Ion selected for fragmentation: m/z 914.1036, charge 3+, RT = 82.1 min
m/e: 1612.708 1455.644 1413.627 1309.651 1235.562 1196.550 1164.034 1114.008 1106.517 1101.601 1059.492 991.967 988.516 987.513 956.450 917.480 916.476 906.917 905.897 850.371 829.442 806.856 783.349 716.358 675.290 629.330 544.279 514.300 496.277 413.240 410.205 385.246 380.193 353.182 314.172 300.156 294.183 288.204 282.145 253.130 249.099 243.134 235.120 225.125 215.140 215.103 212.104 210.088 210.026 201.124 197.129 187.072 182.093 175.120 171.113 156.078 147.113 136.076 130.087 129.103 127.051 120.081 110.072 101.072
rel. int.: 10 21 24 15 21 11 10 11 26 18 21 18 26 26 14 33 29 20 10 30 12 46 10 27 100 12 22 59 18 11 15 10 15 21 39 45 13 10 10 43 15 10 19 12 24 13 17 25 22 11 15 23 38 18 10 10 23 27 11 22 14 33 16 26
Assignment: EGLLTNEAVLSPGMMHGIVDPENC[Carbamidomethyl]R at M+1
Certainty: 90%
Mods: carbamidomethylation on C24
Explained intensity: 31%
Backbone bonds with an ion: 12 of 24
Protein match: Microtubule-actin cross-linking factor 1, isoforms 1/2/3/4/5 (MACF1, Q9UPN3)
Measured neutral mass: 2739.289 Da (M+1 peak)
Residues whose order the peaks leave open: E1-G2, T5-E7, P12-M15, G17-D20, P21-C24
Peak assignments: imm(H) at 110.072, y1 at 175.120, b2 at 187.072, b3-H2O at 282.145, b3 at 300.156, a4 at 385.246, b4 at 413.240, b5-H2O at 496.277, y5 at 675.290, y14++ at 806.856, y15++ at 850.371, y16++ at 906.917, y17++ at 956.450, y18++ at 991.967, y9 at 1059.492, y21++ at 1164.034, y10 at 1196.550, y14 at 1612.708

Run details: Sampled organism(s): Homo sapiens. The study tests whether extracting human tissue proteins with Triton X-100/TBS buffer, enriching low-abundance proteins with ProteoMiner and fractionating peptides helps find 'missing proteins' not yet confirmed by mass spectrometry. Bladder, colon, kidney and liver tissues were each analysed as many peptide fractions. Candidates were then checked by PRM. Experimental condition: material: kidney tissue; method: LC-MS/MS, Q Exactive HF. The peptides result from digestion with trypsin. The experiment used HCD for fragmentation.